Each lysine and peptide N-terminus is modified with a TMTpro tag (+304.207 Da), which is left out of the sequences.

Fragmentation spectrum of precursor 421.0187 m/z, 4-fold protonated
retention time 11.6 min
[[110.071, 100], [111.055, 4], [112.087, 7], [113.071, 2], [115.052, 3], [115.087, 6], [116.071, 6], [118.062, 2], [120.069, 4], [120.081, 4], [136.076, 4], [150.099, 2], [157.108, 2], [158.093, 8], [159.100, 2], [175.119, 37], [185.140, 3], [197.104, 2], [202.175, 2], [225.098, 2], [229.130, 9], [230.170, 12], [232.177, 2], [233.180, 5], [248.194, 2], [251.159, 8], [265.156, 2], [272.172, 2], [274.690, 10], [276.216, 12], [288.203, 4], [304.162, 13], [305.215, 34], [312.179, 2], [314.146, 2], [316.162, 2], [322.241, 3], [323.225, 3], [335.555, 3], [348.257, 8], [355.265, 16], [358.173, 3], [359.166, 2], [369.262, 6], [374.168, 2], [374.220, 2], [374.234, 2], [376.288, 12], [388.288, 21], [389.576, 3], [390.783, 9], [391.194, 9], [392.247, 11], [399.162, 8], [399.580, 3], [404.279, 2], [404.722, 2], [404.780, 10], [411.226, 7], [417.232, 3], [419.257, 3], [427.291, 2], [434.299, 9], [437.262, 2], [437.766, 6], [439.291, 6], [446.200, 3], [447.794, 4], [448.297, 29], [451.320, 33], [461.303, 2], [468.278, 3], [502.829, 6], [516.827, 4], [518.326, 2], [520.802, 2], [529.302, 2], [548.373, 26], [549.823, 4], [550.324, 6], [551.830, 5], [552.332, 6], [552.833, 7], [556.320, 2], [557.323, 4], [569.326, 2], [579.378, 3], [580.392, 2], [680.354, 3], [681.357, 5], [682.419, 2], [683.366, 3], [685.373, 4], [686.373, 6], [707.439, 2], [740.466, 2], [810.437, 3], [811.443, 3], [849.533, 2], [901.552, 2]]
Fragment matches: {"110.071": "immonium H", "274.690": "y2^2+", "305.215": "tag ion", "369.262": "b1^2+", "404.780": "b2^2+", "437.262": "y5^2+", "439.291": "b3-H2O^2+", "448.297": "b3^2+", "451.320": "y1", "516.827": "b4^2+", "548.373": "y2"}
Hits:
1. KASHTPK (99%)
Elemental formula: C57[13C]21H132N14[15N]6O19
Monoisotopic mass: 1680.0504 Da
Mass error: -2.8 ppm
Backbone bonds with an ion: 6 of 6
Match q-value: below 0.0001
Source protein: Ribosomal L1 domain-containing protein 1 (RSL1D1, O76021)
Protein positions: 472-478
Measured neutral mass: 1680.046 Da

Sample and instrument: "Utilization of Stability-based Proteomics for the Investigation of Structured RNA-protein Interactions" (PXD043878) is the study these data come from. The analysed material came from Homo sapiens. Sample details: strain: LNCaP; material: nuclear lysate. Proteolytic enzyme: trypsin. Mass spectrometer: Orbitrap Exploris 480. Fragmentation method: HCD.